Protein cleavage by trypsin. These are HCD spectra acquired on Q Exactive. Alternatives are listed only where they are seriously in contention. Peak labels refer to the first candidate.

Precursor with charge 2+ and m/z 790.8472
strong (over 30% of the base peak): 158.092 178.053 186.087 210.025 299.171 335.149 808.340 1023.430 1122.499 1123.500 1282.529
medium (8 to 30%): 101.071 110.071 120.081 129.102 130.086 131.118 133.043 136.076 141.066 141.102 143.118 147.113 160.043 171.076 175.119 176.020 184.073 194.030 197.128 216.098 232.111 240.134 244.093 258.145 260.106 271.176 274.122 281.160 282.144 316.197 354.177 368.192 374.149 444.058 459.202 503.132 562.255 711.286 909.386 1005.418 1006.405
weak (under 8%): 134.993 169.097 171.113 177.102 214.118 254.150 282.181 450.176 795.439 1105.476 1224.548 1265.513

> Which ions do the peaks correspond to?
175.119 → y1+
335.149 → y2+
450.176 → y3+
711.286 → y6+
808.340 → y7+
909.386 → y8+
1023.430 → y9+
1122.499 → y10+
1282.529 → y11+
186.087 → b2+
299.171 → b3+
459.202 → b4+
1005.418 → y9-H2O+
1006.405 → y9-NH3+
1105.476 → y10-NH3+
1265.513 → y11-NH3+
281.160 → b3-H2O+
282.144 → b3-NH3+
158.092 → a2+
271.176 → a3+
214.118 → internal VN
216.098 → internal NT
232.111 → internal C[Carbamidomethyl]V-CO
260.106 → internal C[Carbamidomethyl]V
274.122 → internal LC[Carbamidomethyl]
374.149 → internal C[Carbamidomethyl]VN
120.081 → imm(F)
133.043 → imm(C(cam))
1123.500 → y10+ M+1

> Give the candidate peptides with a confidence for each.
NALC[Carbamidomethyl]VNTPGGFDC[Carbamidomethyl]R
Reliability: 99%
Alternatives: nothing close

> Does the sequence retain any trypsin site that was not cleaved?
Zero.

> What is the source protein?
Uncharacterized protein (BOX15_Mlig025420g2, A0A267GDJ0), residues 2875 to 2888 (other genes whose proteins hold it: 3).